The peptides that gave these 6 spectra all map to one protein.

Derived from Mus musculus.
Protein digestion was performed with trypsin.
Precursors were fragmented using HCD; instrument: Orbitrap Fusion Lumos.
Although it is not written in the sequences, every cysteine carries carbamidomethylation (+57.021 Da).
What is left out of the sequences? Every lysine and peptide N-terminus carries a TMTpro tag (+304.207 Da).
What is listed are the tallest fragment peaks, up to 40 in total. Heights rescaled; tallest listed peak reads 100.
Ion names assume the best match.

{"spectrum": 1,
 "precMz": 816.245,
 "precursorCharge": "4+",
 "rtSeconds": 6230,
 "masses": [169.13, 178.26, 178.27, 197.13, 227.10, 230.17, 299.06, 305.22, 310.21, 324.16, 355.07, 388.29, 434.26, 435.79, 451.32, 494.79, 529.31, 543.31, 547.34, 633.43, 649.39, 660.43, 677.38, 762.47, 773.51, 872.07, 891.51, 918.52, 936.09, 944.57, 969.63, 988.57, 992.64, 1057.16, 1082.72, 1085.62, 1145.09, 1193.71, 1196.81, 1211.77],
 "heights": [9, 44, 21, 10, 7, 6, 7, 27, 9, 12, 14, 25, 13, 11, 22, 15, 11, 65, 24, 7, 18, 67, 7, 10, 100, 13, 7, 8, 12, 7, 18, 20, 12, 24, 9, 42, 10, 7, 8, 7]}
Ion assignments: 451.32: y1 +K, 434.26: b1 +E, 547.34: b2 +L, 660.43: b3 +L, 773.51: b4 +L, 969.63: b6 +PV, 1082.72: b7 +L, 872.07: b10(2+) +IKD, 936.09: b11(2+) +Q, 992.64: b12(2+) +L, 1057.16: b13(2+) +E, 649.39: y3-64, 762.47: y4-64, 891.51: y5-64, 988.57: y6-64, 1085.62: y7-64, 169.13: PV-28 internal, 197.13: PV internal, 227.10: EP internal, 310.21: LPV internal, 324.16: EPP internal, 305.22: cleaved tag
Peptide call: ELLLPVLIKDQLEPPEIDM[Oxidation]K
Probability correct: 90%

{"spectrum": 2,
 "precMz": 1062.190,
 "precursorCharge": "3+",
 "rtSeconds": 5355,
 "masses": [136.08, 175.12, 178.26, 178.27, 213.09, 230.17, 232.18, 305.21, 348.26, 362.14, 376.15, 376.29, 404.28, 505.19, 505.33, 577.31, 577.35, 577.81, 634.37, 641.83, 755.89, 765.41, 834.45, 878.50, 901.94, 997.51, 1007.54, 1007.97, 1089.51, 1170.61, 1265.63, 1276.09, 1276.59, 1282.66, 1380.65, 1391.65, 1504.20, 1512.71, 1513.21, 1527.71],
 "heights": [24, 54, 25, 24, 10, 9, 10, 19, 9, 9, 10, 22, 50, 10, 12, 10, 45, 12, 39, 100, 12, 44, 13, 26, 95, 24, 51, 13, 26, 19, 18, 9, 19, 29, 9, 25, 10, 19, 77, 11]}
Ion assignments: 175.12: y1 +R, 577.35: y5, 834.45: y7 +QE, 997.51: y8 +Y, 577.31: y9(2+) +R, 1282.66: y10 +E, 641.83: y10(2+), 755.89: y12(2+) +LD, 901.94: y14(2+) +YE, 1007.97: y16(2+) +PD, 1089.51: y17(2+) +Y, 1276.09: y20(2+) +MLE, 404.28: b1 +V, 505.33: b2 +T, 634.37: b3 +E, 765.41: b4 +M, 878.50: b5 +L, 1007.54: b6 +E, 1170.61: b7 +Y, 1265.63: y10-17, 1380.65: y11-17, 376.29: a1, 213.09: PD internal, 362.14: TEM internal, 376.15: YPD internal, 505.19: EYPD internal, 136.08: imm Y, 305.21: cleaved tag, 577.81: y9(2+)+i, 1276.59: y20(2+)+i
Peptide call: VTEMLEYPDYELDERYQEGVFVR
Probability correct: 99%

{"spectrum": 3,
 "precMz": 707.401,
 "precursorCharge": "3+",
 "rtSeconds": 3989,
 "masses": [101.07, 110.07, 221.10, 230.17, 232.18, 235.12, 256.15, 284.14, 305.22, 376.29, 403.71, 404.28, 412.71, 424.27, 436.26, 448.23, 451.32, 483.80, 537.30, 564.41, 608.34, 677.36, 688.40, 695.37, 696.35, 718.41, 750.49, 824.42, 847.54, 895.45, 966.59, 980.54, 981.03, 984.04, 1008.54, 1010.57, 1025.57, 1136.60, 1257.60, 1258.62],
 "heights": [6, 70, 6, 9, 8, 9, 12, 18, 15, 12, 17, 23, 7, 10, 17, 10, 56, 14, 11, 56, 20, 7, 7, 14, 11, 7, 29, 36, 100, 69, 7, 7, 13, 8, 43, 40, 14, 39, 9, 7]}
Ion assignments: 451.32: y1 +K, 564.41: y2 +L, 750.49: y3 +W, 847.54: y4 +P, 424.27: y4(2+), 436.26: b1 +M, 537.30: b2 +T, 608.34: b3 +A, 695.37: b4 +S, 824.42: b5 +E, 895.45: b6 +A, 1008.54: b7 +L, 1136.60: b8 +Q, 677.36: b4-18, 980.54: a7, 235.12: HP internal, 256.15: PW-28 internal, 284.14: PW internal, 101.07: imm Q, 110.07: imm H, 305.22: cleaved tag
Peptide call: MTASEALQHPWLK
Probability correct: 99%

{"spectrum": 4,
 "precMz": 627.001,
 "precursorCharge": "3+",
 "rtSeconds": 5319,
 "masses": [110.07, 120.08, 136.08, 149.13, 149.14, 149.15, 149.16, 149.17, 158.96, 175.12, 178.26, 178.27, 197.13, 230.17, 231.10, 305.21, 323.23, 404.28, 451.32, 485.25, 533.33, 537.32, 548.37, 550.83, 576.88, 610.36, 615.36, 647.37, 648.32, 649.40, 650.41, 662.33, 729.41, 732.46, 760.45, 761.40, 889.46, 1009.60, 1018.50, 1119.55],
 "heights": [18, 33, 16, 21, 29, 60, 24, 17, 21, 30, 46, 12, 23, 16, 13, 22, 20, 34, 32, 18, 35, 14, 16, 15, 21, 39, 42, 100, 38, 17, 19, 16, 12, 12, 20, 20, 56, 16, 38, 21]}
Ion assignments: 175.12: y1 +R, 485.25: y3 +YF, 648.32: y4 +Y, 761.40: y5 +I, 889.46: y7 +GA, 1018.50: y8 +E, 1119.55: y9 +T, 404.28: b1 +V, 533.33: b2 +E, 647.37: b3 +N, 760.45: b4 +L, 732.46: a4, 231.10: TE internal, 120.08: imm F, 136.08: imm Y, 305.21: cleaved tag
Peptide call: VENLTEGAIYYFR
Probability correct: 99%

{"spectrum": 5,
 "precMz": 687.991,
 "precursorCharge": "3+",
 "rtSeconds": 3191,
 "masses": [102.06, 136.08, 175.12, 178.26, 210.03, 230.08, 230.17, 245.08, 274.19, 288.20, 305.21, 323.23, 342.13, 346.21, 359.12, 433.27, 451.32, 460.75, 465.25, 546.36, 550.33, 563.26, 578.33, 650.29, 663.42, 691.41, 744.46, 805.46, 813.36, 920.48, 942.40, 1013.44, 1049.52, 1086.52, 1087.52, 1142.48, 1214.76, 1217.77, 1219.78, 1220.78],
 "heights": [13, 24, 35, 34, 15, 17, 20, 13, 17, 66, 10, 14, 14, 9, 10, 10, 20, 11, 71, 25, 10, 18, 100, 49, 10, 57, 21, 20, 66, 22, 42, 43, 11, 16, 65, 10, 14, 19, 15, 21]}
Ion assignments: 175.12: y1 +R, 274.19: y2 +V, 563.26: y4 +CE, 650.29: y5 +S, 813.36: y6 +Y, 942.40: y7 +E, 1013.44: y8 +A, 1142.48: y9 +E, 465.25: b1 +C, 578.33: b2 +L, 691.41: b3 +L, 805.46: b4 +N, 920.48: b5 +D, 1049.52: b6 +E, 550.33: a2, 663.42: a3, 230.08: ND internal, 245.08: DE internal, 359.12: NDE internal, 102.06: imm E, 136.08: imm Y, 305.21: cleaved tag
Peptide call: CLLNDEAEYSCEVR
Probability correct: 99%

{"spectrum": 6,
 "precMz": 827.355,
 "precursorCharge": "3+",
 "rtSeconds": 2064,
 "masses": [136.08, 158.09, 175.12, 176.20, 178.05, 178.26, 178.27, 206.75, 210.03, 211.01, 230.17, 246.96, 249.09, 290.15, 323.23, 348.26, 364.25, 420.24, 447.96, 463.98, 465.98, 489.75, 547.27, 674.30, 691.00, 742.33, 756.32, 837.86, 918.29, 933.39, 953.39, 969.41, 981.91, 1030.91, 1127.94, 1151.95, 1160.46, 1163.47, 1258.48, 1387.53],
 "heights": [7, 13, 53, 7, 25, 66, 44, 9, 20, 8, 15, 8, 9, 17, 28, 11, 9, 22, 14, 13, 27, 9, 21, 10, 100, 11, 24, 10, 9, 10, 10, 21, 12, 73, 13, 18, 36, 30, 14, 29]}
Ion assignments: 175.12: y1 +R, 290.15: y2 +D, 969.41: y8, 1258.48: y10 +CE, 1387.53: y11 +E, 1030.91: y16(2+), 420.24: b1 +D, 489.75: b5(2+), 547.27: b6(2+) +D, 756.32: b9(2+) +ECE, 837.86: b10(2+) +Y, 953.39: b12(2+) +AC, 981.91: b13(2+) +G, 158.09: y1-17, 136.08: imm Y
Peptide call: DCRLEDECEYACGVEDR
Probability correct: 99%

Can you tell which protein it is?
Titin (Ttn, A2ASS6).